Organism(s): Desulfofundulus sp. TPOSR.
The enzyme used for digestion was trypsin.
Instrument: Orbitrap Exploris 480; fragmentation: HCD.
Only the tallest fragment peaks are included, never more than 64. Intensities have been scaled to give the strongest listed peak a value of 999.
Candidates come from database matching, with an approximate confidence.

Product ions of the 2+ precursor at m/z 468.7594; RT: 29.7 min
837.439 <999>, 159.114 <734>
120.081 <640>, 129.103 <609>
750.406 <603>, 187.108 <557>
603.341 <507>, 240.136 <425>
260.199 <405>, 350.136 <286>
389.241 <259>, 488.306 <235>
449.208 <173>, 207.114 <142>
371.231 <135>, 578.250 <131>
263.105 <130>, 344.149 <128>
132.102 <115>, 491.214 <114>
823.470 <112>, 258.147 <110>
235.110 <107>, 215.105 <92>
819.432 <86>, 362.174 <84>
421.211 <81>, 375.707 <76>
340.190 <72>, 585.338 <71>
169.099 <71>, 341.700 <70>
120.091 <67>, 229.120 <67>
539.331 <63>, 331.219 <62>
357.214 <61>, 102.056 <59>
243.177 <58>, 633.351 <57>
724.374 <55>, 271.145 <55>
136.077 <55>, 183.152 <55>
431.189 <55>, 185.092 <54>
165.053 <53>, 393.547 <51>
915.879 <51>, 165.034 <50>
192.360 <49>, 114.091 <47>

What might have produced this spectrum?
1) VSFDVEKL (secure, 99%)

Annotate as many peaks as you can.
102.056 -> E immonium | 114.091 -> y1-H2O | 120.081 -> F immonium | 132.102 -> y1 | 159.114 -> a2 | 169.099 -> b2-H2O | 187.108 -> b2 | 207.114 -> internal SF-CO | 215.105 -> internal DV | 229.120 -> internal VE | 235.110 -> internal SF | 240.136 -> internal EK-H2O | 258.147 -> internal EK | 260.199 -> y2 | 263.105 -> internal FD | 344.149 -> internal DVE | 350.136 -> internal SFD | 357.214 -> internal VEK | 362.174 -> internal FDV | 371.231 -> y3-H2O | 375.707 -> y6(2+) | 389.241 -> y3 | 421.211 -> a4 | 431.189 -> b4-H2O | 449.208 -> b4 | 488.306 -> y4 | 491.214 -> internal FDVE | 603.341 -> y5 | 750.406 -> y6 | 819.432 -> y7-H2O | 837.439 -> y7

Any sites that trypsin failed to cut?
Total missed: 1 (after K7).